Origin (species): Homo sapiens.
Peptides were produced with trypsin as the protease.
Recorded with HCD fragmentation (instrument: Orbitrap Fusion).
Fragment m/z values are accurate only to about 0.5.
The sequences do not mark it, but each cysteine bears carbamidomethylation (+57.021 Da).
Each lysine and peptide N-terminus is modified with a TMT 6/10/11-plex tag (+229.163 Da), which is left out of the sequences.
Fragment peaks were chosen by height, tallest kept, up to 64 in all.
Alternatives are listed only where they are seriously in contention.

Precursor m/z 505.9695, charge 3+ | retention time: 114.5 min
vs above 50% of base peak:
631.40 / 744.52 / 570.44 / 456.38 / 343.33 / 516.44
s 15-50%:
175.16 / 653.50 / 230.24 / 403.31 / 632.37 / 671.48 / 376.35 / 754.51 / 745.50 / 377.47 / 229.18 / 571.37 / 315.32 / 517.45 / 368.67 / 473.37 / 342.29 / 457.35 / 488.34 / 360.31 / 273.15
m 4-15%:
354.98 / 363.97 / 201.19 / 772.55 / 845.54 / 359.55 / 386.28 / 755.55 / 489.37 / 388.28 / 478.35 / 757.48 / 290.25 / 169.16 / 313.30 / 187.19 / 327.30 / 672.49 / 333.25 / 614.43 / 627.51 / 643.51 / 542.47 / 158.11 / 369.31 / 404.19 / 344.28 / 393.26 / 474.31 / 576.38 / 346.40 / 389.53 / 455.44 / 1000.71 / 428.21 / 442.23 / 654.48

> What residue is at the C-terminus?
Arginine [R].

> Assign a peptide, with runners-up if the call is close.
ILNTTLDLLDR, probability 0.99

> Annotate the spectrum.
y1: 175.16
y2: 290.25
y3: 403.31
y4: 516.44
y5: 631.40
y6: 744.52
y7: 845.54
b1: 343.33
b2: 456.38
b3: 570.44
b5: 772.55
b7: 1000.71
y1-NH3: 158.11
y2-NH3: 273.15
y3-NH3: 386.28
b4-H2O: 653.50
b5-H2O: 754.51
a1: 315.32
a3: 542.47
a4: 643.51
b4 or b10 2+: 671.48
y3 iso1: 404.19
b2 iso1: 457.35
y4 iso1: 517.45
b3 iso1: 571.37
y5 iso1: 632.37
y6 iso1: 745.50
b5-H2O iso1: 755.55

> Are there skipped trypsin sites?
The peptide contains none.

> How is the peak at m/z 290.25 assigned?
At m/z 290.25: y2, corresponding to the last 2 residues (DR), charge 1+.

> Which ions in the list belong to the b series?
b1, b2, b3, b5 and b7.